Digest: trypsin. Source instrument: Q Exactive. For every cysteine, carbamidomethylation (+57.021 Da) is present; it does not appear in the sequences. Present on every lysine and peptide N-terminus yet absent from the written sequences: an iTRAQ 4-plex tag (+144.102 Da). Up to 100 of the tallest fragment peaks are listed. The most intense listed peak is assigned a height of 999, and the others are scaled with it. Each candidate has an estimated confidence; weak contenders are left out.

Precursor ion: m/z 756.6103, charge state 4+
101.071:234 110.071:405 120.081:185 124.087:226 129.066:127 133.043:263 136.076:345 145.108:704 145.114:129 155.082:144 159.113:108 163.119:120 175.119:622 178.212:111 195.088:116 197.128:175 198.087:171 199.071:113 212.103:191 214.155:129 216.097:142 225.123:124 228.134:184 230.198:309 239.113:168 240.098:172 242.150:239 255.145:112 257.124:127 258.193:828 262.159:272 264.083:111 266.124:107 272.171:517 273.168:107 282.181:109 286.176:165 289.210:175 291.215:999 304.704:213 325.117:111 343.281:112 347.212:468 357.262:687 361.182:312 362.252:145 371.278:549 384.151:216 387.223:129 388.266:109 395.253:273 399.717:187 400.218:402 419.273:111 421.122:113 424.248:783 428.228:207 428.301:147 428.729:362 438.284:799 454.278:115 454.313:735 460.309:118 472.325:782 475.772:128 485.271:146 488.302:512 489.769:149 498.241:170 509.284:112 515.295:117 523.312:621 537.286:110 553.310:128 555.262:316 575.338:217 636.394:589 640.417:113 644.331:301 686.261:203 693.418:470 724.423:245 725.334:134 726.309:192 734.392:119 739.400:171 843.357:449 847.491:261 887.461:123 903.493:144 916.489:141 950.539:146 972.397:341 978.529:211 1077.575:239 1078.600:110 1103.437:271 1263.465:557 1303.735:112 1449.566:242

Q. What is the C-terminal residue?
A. Arginine, written R.

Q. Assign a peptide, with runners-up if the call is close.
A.
1) IHQIGPGMVQQIQSVCMECQGHGER (confident, 99%)

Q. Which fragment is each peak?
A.
m/z 258.193: b1
m/z 424.248: b7++
m/z 145.108: cleaved tag
m/z 175.119: y1
m/z 523.312: b3
m/z 636.394: b4
m/z 1263.465: y10
m/z 693.418: b5
m/z 347.212: b5++
m/z 843.357: y7
m/z 110.071: H immonium
m/z 972.397: y8
m/z 555.262: y5
m/z 361.182: y3
m/z 230.198: a1
m/z 395.253: b2
m/z 262.159: b3++
m/z 1103.437: y9
m/z 133.043: C(cam) immonium
m/z 847.491: b7
m/z 1449.566: y12
m/z 101.071: Q immonium
m/z 978.529: b8
m/z 726.309: y18+++
m/z 212.103: internal-GPG
m/z 498.241: y4
m/z 489.769: b8++
m/z 950.539: a8
m/z 387.223: b6-NH3++
m/z 421.122: internal-CME

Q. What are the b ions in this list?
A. b1, b2, b3, b4, b5, b7 and b8.

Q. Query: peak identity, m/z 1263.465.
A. The peak at m/z 1263.465 belongs to y10, i.e. the last 10 residues (CMECQGHGER), charge 1+.

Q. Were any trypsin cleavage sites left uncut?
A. Zero.

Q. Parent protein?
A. DnaJ homolog subfamily A member 1 (Dnaja1, P63037), residues 162 to 186.